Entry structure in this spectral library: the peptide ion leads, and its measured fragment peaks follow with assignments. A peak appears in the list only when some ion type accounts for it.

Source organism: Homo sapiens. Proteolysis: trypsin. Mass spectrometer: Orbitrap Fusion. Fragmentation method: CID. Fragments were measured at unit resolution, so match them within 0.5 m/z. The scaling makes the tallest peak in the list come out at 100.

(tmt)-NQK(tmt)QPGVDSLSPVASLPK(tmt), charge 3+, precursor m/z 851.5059
473.3 66 y2
663.4 100 b8++
673.4 24 y4
706.9 29 b9++
744.4 22 y5
754.5 26 b10-H2O++
763.5 41 b10++
798.3 87 y14++
806.7 62 b11++
940.6 95 y7
983.9 23 b15++
1040.9 14 b16++ or y16++
Probability: 0.99